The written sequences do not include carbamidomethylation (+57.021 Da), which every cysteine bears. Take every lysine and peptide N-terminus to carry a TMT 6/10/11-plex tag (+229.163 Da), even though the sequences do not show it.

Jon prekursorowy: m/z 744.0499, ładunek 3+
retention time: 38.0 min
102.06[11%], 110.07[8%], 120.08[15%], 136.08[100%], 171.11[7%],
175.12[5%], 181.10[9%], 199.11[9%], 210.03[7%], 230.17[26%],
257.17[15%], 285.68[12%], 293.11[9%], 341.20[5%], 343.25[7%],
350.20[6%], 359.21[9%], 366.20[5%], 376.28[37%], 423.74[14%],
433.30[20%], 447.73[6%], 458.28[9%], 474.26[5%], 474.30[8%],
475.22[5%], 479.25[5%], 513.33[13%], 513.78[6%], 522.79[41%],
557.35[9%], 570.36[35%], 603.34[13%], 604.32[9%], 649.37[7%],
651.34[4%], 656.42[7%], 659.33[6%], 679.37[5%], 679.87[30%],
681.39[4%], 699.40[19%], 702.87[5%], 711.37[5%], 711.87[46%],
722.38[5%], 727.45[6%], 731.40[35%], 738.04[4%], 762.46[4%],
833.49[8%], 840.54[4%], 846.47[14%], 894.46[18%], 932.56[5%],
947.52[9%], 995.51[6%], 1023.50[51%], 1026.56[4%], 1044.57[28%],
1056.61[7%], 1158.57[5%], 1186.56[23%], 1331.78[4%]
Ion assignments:
376.28  y1
513.33  y2
257.17  y2++
570.36  y3
285.68  y3++
699.40  y4
350.20  y4++
846.47  y5
423.74  y5++
947.52  y6
474.26  y6++
1044.57  y7
522.79  y7++
604.32  y8++
343.25  b1
474.30  b2
603.34  b3
731.40  b4
894.46  b5
1023.50  b6
1186.56  b7
681.39  y4-H2O
341.20  y4-H2O++
1026.56  y7-H2O
513.78  y7-H2O++
995.51  a6
1158.57  a7
738.04  precursor-H2O+++
171.11  int(PT-CO)
181.10  int(PT-H2O)
199.11  int(PT)
293.11  int(YE)
475.22  int(PTFE)
102.06  imm(E)
110.07  imm(H)
120.08  imm(F)
136.08  imm(Y)
230.17  tag ion
Top hit: LMEQYEYPTFEGHK (near certain)
Modified residues: only the fixed ones | Elemental formula: C97[13C]8H154N20[15N]2O29S | Monoisotopic mass: 2229.1182 Da | Mass error: +4.3 ppm | Share of listed intensity explained: 74% | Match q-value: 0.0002 | Protein's organism: Oceanidesulfovibrio marinus | Order not shown by the fragments: none
Probably co-isolated: EVVVAITDGK [z=2] - y2 433.30, b2 458.28, b3 557.35, y4 649.37, b4 656.42, b5 727.45, y5 762.46, y6 833.49, b6 840.54, y7 932.56, b8 1056.61

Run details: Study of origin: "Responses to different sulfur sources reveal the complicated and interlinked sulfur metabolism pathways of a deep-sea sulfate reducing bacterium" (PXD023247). The sample material stems from Oceanidesulfovibrio marinus. Recorded for this sample: run type: fraction series; strain: CS1; material: cells. The digest was prepared with trypsin. The mass spectrometer used was Q Exactive Plus, with HCD as the fragmentation method.